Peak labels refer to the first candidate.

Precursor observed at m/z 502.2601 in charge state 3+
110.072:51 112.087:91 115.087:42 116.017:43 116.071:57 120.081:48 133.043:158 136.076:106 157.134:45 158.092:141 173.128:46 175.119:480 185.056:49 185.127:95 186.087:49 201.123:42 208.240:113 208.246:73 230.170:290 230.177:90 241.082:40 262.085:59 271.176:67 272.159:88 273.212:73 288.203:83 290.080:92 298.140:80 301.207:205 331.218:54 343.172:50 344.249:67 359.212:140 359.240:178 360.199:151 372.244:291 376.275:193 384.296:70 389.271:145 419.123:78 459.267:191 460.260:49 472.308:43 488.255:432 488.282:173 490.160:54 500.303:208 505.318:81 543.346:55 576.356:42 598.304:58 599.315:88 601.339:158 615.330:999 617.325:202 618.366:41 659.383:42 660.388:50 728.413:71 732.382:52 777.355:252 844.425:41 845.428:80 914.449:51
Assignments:
112.087	imm. R-NH3
133.043	imm. C(cam)
157.134	internal AL-CO
158.092	y1-NH3
175.119	y1
185.127	internal AL
230.170	cleaved tag
262.085	internal C(+57.02)E-CO
271.176	y2-NH3
273.212	a1
288.203	y2
290.080	internal C(+57.02)E
301.207	b1
344.249	a2
359.240	y3
372.244	b2
419.123	internal C(+57.02)EE
472.308	a3
488.282	y4
490.160	internal C(+57.02)EEA
500.303	b3
598.304	b4-NH3
599.315	y5-H2O
615.330	b4
617.325	y5
728.413	b5
777.355	y6
Leading candidate: (+229.16)-AAQDLC(+57.02)EEALR (prob. 0.99)
Modified residues: a TMT 6/10/11-plex tag on the N-terminus and carbamidomethylation on C6
Calculated monoisotopic mass: 1503.7554 Da
Precursor error: +2.0 ppm
Matched intensity: 59%
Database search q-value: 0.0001
Source protein: Pre-mRNA-processing factor 6 (PRPF6, O94906)
Protein's organism: Homo sapiens
Measured neutral mass: 1503.758 Da
Likely also present: (+229.16)-EEIQDSLVGQR (3+, m/z 501.61): y3 360.199, y4 459.267, b2 488.255, b3 601.339, y6 659.383, b5 844.425

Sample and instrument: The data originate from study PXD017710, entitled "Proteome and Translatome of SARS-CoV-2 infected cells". The sample material stems from Homo sapiens. Cleaved with trypsin. The instrument was Q Exactive HF, and the fragmentation method was HCD.